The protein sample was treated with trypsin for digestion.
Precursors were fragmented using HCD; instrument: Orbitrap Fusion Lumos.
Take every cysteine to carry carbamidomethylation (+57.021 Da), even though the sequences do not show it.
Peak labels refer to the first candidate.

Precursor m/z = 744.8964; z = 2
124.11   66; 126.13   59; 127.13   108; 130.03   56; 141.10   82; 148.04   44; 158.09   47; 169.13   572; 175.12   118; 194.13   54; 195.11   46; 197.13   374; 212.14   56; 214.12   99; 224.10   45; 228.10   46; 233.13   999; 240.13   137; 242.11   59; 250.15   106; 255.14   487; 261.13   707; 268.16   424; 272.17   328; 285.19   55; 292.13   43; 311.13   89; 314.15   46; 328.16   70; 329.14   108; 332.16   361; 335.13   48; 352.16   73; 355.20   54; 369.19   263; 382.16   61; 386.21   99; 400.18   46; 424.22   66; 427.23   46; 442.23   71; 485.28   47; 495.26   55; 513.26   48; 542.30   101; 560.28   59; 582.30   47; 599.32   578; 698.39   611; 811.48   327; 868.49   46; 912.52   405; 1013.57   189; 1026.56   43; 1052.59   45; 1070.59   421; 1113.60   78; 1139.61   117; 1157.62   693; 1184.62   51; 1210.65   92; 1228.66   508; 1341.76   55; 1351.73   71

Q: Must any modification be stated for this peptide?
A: Yes, the peptide carries oxidation on M1.

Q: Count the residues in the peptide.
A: The peptide is 15 residues long.

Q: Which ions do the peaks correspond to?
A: 158.09 y1-NH3 | 175.12 y1 | 197.13 b2-CH4SO | 214.12 int. VN | 233.13 a2 | 255.14 y2-NH3 | 261.13 b2 | 268.16 b3-CH4SO | 272.17 y2 | 314.15 b3-H2O | 328.16 int. GGVN | 332.16 b3 | 355.20 b4-CH4SO | 369.19 y3-NH3 | 386.21 y3 | 485.28 y4 | 513.26 b6-CH4SO | 542.30 y5 | 582.30 y6-NH3 | 599.32 y6 | 698.39 y7 | 811.48 y8 | 912.52 y9 | 1013.57 y10 | 1070.59 y11 | 1139.61 y12-H2O | 1157.62 y12 | 1210.65 y13-H2O | 1228.66 y13 | 1341.76 y14

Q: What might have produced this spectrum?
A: M[Oxidation]LASGTTIVGGVNPR
Conf.: confident